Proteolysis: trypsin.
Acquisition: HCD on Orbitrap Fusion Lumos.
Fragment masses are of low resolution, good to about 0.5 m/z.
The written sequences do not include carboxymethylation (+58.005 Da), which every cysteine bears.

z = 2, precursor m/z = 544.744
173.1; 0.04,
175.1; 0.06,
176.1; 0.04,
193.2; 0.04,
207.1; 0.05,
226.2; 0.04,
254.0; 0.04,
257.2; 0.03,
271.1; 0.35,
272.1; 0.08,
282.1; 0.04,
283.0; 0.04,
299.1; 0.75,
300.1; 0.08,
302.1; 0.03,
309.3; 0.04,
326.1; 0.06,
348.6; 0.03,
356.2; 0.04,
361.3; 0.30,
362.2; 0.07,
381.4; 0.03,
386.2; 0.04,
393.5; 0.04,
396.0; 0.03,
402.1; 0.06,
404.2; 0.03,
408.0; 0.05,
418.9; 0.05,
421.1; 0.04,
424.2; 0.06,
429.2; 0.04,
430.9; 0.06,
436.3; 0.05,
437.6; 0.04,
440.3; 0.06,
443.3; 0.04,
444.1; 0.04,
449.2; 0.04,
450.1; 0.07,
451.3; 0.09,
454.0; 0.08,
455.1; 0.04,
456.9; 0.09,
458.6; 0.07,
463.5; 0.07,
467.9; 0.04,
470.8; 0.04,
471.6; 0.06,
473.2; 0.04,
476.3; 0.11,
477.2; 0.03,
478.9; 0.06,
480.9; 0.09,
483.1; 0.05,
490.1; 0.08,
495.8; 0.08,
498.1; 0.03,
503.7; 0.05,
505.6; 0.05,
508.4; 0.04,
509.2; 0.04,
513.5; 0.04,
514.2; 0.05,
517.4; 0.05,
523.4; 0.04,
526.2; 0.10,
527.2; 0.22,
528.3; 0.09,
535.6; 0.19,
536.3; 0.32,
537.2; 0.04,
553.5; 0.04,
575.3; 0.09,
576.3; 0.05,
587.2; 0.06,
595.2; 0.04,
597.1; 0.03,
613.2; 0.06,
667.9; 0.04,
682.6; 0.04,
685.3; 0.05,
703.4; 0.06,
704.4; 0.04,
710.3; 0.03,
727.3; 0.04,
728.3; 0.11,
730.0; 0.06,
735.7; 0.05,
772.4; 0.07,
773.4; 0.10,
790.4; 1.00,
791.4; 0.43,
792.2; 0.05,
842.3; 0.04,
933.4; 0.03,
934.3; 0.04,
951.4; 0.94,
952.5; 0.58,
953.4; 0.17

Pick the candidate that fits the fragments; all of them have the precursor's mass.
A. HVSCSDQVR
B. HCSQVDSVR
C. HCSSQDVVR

Pick B, HCSQVDSVR. Tally of matched b and y ions: 6 for A, 15 for B and 10 for C.

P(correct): 99%
Identified fragments:
y1 175.1
y2-NH3 257.2
a2 271.1
b2 299.1
y3 361.3
y3 M+1 362.2
b3 386.2
y4 476.3
y4 M+1 477.2
b4 514.2
precursor-H2O++ 535.6
y5 575.3
b5 613.2
y6 703.4
b6-H2O 710.3
b6 728.3
y7-H2O 772.4
y7-NH3 773.4
y7 790.4
y7 M+1 791.4
y8 951.4
y8 M+1 952.5